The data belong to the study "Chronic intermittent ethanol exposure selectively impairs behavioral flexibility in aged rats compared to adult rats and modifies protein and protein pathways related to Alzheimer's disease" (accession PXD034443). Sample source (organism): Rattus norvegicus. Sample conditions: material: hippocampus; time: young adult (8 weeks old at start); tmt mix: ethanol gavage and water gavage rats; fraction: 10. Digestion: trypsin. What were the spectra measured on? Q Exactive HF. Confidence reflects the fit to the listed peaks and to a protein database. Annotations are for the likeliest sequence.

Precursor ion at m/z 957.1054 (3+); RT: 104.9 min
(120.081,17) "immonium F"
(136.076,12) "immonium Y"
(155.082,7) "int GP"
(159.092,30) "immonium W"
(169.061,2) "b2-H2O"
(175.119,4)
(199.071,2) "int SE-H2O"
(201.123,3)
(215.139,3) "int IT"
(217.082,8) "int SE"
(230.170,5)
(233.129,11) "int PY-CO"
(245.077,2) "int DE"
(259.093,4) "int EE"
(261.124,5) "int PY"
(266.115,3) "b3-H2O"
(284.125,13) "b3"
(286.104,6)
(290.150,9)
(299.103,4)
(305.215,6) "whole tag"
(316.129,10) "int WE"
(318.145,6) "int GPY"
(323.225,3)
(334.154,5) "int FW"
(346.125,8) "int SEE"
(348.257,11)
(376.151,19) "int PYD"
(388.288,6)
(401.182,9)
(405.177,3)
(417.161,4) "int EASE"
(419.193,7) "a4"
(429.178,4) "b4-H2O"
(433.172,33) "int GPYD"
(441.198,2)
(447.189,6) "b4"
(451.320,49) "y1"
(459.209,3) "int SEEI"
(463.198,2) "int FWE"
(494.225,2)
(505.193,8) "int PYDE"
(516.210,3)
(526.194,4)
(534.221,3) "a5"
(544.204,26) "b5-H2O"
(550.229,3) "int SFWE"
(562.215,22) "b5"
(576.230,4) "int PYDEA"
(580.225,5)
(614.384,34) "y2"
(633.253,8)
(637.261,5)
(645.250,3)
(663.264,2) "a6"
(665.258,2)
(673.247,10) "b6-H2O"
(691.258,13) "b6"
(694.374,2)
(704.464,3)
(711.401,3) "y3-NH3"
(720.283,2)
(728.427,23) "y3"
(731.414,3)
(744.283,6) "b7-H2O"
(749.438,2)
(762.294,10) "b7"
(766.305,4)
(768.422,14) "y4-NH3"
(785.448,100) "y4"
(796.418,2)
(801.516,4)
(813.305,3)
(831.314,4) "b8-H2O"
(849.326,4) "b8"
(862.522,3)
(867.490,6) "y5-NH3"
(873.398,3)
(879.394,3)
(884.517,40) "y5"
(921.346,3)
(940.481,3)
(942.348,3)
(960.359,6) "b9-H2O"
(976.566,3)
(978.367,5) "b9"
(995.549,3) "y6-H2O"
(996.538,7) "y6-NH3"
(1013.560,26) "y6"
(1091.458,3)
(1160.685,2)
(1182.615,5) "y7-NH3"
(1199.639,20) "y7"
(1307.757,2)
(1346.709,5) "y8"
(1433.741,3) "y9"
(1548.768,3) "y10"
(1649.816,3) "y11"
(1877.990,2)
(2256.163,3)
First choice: (ac)-SGPYDEASEEITDSFWEVGNYK(tmtpro) (confidence 0.99)
Modified residues: acetylation on the N-terminus and a TMTpro tag on K22; Mass error: +0.2 ppm; Intensity explained: 82%; Bonds covered: 18 of 21; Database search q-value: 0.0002; Stretches of unproven order: S1-P3, E10-I11